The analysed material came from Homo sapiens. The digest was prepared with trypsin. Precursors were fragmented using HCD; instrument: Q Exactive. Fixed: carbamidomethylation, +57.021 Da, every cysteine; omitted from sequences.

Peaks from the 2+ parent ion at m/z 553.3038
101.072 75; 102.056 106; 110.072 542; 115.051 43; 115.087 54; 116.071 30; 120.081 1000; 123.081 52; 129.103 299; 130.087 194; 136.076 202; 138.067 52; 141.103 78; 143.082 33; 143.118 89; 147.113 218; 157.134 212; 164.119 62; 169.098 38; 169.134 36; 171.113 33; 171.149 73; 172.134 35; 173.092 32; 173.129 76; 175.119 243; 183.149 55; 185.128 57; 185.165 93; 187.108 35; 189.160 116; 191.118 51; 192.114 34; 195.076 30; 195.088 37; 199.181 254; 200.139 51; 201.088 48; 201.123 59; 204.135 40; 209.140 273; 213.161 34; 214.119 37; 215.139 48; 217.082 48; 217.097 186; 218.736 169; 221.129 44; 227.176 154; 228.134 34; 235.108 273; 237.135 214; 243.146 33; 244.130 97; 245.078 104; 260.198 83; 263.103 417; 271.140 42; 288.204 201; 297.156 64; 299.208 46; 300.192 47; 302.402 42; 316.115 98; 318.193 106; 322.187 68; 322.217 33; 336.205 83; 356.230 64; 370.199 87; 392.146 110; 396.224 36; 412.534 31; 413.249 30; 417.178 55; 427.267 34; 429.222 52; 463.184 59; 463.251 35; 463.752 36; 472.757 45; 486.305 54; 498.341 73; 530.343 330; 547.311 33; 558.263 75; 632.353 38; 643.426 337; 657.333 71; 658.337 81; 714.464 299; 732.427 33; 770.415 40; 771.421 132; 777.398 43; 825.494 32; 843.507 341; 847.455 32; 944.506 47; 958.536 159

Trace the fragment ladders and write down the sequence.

A precursor at m/z 553.3038 with charge 2+ means a neutral mass of 1104.593 Da.

With water plus a proton (19.018) as the starting point, the y ladder from the C-terminus reads:
y1 175.119: +156.101 = R
y2 288.204: +113.085 = L/I
y(n) 530.343: +242.139 = a gap that may be E + L/I, or K + N (this step gives no order)
y(n) 643.426: +113.083 = L/I
y(n) 714.464: +71.038 = A
y(n) 843.507: +129.043 = E
y(n) 958.536: +115.029 = D
Remaining mass between the last y ion and MH+: 147.06 = F

b ladder (N-terminus first), start = proton (1.007):
b2 263.103: +262.096 = a gap that may be D + F, or M + M (this step gives no order)
b3 392.146: +129.043 = E
b4 463.184: +71.038 = A

So far the sequence reads FDEAL[gap 242.139]LR, with masses in place of the unread parts. Mass does not tell L from I, so L stands for either.

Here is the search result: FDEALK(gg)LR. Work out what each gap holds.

Gap 242.139 -> K(gg) (242.138)
Whole peptide: calculated 1104.593 Da, measured 1104.593.

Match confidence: firm, 99%
What each peak is: 175.119 = y1; 288.204 = y2; 530.343 = y3; 643.426 = y4; 322.217 = y4++; 714.464 = y5; 843.507 = y6; 958.536 = y7; 263.103 = b2; 392.146 = b3; 463.184 = b4; 825.494 = y6-H2O; 413.249 = y6-H2O++; 558.263 = b5-H2O; 235.108 = a2; 316.115 = internal DEA; 427.267 = internal ALK(gg); 102.056 = imm. E; 120.081 = imm. F